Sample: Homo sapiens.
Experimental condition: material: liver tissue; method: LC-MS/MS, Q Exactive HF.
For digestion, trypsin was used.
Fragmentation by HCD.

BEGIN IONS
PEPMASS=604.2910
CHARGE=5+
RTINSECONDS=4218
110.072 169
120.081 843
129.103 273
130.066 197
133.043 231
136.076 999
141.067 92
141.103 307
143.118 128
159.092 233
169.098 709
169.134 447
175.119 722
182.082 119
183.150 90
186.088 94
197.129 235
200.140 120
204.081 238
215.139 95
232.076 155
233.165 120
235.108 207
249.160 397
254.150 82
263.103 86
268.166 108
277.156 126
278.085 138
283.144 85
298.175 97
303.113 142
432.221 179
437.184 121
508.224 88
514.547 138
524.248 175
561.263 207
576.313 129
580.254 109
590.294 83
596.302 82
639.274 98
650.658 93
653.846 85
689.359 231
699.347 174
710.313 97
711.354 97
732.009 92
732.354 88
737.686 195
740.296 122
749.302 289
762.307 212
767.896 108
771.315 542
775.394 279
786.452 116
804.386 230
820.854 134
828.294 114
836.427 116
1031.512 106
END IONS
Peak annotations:
- 175.119: y(1)
- 432.221: y(4)
- 561.263: y(5)
- 689.359: y(6)
- 804.386: y(7)
- 1031.512: y(9)
- 653.846: y(11)++
- 711.354: y(12)++
- 767.896: y(13)++
- 836.427: y(14)++
- 699.347: y(17)+++
- 737.686: y(18)+++
- 277.156: b(2)
- 437.184: b(3)
- 508.224: b(4)
- 249.160: a(2)
- 186.088: internal-AN
- 204.081: internal-C[+57.0215]A-CO
- 232.076: internal-C[+57.0215]A
- 235.108: internal-DF-CO
- 263.103: internal-DF
- 303.113: internal-C[+57.0215]AA
- 110.072: immonium H
- 120.081: immonium F
- 133.043: immonium C(cam)
- 136.076: immonium Y
Best hit: YLC[+57.0215]AANIDFYNHLDKFNIDKEAGER selected as M+1
Probability correct: 80%
Runners-up: YLC[+57.0215]AAN[+0.9840]IDFYNHLDKFNIDKEAGER - 5%
Deamidation and a 13C precursor both add about 1 Da.